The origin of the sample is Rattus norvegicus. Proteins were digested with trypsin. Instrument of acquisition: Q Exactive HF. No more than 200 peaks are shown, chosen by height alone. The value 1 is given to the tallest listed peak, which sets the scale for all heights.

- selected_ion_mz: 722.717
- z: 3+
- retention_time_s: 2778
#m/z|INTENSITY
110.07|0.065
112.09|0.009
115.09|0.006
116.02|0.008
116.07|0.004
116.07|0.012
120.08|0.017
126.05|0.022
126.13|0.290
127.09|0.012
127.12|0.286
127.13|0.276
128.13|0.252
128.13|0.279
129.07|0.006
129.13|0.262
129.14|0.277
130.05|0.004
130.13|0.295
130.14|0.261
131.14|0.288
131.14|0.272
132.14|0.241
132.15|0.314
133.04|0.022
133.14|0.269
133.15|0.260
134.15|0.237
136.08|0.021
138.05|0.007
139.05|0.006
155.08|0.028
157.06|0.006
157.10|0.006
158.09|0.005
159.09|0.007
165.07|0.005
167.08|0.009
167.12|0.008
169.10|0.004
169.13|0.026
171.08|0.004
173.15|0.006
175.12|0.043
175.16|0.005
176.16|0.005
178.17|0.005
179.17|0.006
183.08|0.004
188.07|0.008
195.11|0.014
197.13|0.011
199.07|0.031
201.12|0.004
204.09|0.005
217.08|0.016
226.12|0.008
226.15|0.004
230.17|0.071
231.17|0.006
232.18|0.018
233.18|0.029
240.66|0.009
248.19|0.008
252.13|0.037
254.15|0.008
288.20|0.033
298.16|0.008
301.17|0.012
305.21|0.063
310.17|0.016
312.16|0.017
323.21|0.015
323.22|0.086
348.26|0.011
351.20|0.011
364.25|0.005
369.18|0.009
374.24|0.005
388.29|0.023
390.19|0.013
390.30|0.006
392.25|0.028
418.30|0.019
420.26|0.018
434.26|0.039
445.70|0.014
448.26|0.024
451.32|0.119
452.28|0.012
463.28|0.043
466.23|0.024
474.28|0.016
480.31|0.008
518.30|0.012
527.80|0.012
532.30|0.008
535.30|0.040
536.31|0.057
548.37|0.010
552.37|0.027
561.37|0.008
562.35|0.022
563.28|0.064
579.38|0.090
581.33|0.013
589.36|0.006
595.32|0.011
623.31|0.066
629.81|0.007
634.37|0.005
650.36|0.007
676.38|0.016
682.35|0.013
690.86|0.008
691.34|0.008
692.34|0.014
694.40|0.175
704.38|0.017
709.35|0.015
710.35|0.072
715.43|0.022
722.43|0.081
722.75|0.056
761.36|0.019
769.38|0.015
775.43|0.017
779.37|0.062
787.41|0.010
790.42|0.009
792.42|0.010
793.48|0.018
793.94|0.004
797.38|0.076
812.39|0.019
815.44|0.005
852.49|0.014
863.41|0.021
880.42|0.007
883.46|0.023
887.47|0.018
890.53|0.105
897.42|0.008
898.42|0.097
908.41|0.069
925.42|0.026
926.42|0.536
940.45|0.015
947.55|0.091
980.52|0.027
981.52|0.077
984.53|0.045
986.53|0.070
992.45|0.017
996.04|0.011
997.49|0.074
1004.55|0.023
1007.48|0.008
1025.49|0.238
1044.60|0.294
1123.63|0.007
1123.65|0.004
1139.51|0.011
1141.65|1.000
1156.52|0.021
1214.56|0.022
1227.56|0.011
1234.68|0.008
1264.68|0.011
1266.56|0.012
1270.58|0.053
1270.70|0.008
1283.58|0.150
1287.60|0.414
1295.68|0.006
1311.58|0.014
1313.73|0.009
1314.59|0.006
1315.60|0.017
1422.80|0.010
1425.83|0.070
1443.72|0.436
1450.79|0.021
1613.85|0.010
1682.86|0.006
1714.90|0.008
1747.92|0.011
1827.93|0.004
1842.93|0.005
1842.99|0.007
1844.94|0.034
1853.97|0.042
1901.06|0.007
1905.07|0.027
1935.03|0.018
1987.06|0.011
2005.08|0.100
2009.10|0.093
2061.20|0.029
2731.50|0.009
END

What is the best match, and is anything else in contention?
(tmtpro)-SAC(cam)SSEVPPGPVDQK(tmtpro) [confident, 99%]

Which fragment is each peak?
451.32 → y1
579.38 → y2
694.40 → y3
793.48 → y4
890.53 → y5
947.55 → y6
474.28 → y6²⁺
1044.60 → y7
1141.65 → y8
392.25 → b1
463.28 → b2
623.31 → b3
710.35 → b4
797.38 → b5
926.42 → b6
1025.49 → b7
561.37 → y2-H2O
562.35 → y2-NH3
1123.65 → y8-H2O
676.38 → y10-H2O²⁺
692.34 → b4-H2O
779.37 → b5-H2O
908.41 → b6-H2O
1007.48 → b7-H2O
364.25 → a1
595.32 → a3
682.35 → a4
769.38 → a5
898.42 → a6
997.49 → a7
127.09 → int. PG-CO
155.08 → int. PG
167.12 → int. PP-CO
169.13 → int. VP-CO
195.11 → int. PP
197.13 → int. VP
199.07 → int. SE-H2O
217.08 → int. SE
252.13 → int. PPG
254.15 → int. GPV
351.20 → int. VPPG
369.18 → int. GPVD
448.26 → int. PPGPV
466.23 → int. PGPVD
563.28 → int. PPGPVD
133.04 → imm. C(cam)
305.21 → tag ion
126.13 → reporter ion
127.12 → reporter ion
127.13 → reporter ion
128.13 → reporter ion
128.13 → reporter ion
129.13 → reporter ion
129.14 → reporter ion
130.13 → reporter ion
130.14 → reporter ion
131.14 → reporter ion
131.14 → reporter ion
132.14 → reporter ion
132.15 → reporter ion
133.14 → reporter ion
133.15 → reporter ion
134.15 → reporter ion

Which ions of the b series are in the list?
b1, b2, b3, b4, b5, b6 and b7.